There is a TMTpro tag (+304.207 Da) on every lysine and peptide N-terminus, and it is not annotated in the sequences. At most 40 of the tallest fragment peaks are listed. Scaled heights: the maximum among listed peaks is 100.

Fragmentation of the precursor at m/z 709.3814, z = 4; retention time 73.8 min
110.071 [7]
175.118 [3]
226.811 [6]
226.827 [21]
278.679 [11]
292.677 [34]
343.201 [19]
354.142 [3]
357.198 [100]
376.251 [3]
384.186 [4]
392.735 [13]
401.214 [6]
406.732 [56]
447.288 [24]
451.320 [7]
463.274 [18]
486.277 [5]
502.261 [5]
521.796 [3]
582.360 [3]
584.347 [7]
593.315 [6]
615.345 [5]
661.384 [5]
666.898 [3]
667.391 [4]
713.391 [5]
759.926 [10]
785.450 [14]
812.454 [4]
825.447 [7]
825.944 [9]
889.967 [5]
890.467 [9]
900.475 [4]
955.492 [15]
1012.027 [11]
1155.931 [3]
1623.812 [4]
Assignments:
* 110.071 = immonium H
* 175.118 = y1
* 292.677 = b3 2+
* 357.198 = b4 2+
* 376.251 = b1
* 384.186 = y3-NH3
* 401.214 = y3
* 406.732 = b5 2+
* 447.288 = b2
* 463.274 = b6 2+
* 502.261 = y4
* 584.347 = b3
* 593.315 = b8 2+
* 615.345 = y5
* 666.898 = y9 2+
* 713.391 = b4
* 759.926 = y11 2+
* 785.450 = y7
* 812.454 = b5
* 825.447 = y12 2+
* 825.944 = y12 2+ M+1
* 889.967 = y13 2+
* 890.467 = y13 2+ M+1
* 900.475 = y8
* 955.492 = y14 2+
* 1012.027 = y15 2+
Interpretation: AAHEVLMEMGEKDGIITPER
Match confidence: 99%
Modified residues: only the fixed ones
Elemental formula: C110[13C]14H206N28[15N]4O38S2
Monoisotopic mass: 2833.4963 Da
Backbone bonds with an ion: 16 of 19
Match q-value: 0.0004
Observed mass: 2833.496 Da

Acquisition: Proteins were proteolysed with trypsin. Data acquired on Orbitrap Fusion Lumos.